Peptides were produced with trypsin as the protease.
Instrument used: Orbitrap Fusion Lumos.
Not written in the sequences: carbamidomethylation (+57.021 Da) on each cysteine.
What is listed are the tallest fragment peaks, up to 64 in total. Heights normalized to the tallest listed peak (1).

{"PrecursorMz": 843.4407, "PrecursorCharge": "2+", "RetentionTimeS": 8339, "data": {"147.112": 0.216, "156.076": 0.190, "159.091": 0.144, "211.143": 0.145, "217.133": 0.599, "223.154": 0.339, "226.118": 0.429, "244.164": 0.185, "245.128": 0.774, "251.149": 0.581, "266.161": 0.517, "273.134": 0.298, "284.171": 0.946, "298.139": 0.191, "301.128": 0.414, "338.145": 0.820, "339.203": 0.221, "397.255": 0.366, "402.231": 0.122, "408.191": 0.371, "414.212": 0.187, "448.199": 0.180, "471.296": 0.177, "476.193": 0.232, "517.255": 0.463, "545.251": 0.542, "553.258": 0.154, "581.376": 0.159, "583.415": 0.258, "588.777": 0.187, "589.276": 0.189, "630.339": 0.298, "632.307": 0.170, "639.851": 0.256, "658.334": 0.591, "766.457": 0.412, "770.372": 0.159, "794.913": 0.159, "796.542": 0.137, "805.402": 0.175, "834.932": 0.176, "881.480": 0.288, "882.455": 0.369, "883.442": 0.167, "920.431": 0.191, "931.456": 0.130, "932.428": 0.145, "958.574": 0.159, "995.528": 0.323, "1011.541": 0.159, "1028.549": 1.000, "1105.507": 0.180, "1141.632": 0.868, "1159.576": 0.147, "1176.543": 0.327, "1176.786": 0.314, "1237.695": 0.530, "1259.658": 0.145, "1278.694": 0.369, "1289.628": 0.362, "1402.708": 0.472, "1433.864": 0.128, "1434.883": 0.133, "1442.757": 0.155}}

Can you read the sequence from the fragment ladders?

Taking the precursor at m/z 843.4407 with its charge of 2+, we get a neutral mass of 1684.867 Da.

y ladder, starting at 19.018 for water plus a proton, read from the C-terminus:
y1 147.112: +128.094 = K
y2 284.171: +137.059 = H
y3 397.255: +113.084 = L/I
y5 581.376: +184.121 = perhaps A + L/I (order unknown)
y7 766.457: +185.081 = perhaps A + N, or G + Q (order unknown)
y8 881.480: +115.023 = D
y9 1028.549: +147.069 = F
y10 1141.632: +113.083 = L/I
y11 1278.694: +137.062 = H
Delta (MH+ - last y): 407.18 = a gap, left open

b-ion series, N-terminus onward, starting at 1.007 (a proton):
b2 245.128: +244.121 = perhaps F + P, or L/I + M (order unknown)
b3 408.191: +163.063 = Y
b4 545.251: +137.060 = H
b5 658.334: +113.083 = L/I
b6 805.402: +147.068 = F
b7 920.431: +115.029 = D
b9 1105.507: +185.076 = perhaps A + N, or G + Q (order unknown)
b10 1176.543: +71.036 = A
b11 1289.628: +113.085 = L/I
b12 1402.708: +113.080 = L/I
MH+ minus water minus the last b ion: 265.16 = perhaps H + K (order unknown)

So far the sequence reads {244.121}YHLFD{185.076}ALLHK, with masses in place of the unread parts. I and L are not distinguished.

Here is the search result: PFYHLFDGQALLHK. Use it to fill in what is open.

244.121 = PF (calculated 244.121)
185.076 = GQ (calculated 185.080)
Whole peptide: calculated 1684.873 Da, measured 1684.867.

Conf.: 99%
Fragment annotation:
m/z 147.112: y1 +K
m/z 284.171: y2 +H
m/z 397.255: y3 +L
m/z 581.376: y5 +AL
m/z 766.457: y7 +GQ
m/z 881.480: y8 +D
m/z 1028.549: y9 +F
m/z 1141.632: y10 +L
m/z 1278.694: y11 +H
m/z 639.851: y11++
m/z 794.913: y13++ +FY
m/z 245.128: b2 +PF
m/z 408.191: b3 +Y
m/z 545.251: b4 +H
m/z 658.334: b5 +L
m/z 805.402: b6 +F
m/z 920.431: b7 +D
m/z 1105.507: b9 +GQ
m/z 553.258: b9++
m/z 1176.543: b10 +A
m/z 588.777: b10++
m/z 1289.628: b11 +L
m/z 1402.708: b12 +L
m/z 266.161: y2-H2O
m/z 217.133: a2
m/z 517.255: a4
m/z 630.339: a5
m/z 834.932: p-NH3++
m/z 223.154: int HL-CO
m/z 251.149: int HL
m/z 273.134: int YH-CO
m/z 301.128: int YH
m/z 414.212: int YHL
m/z 448.199: int FYH
m/z 589.276: b10++ iso1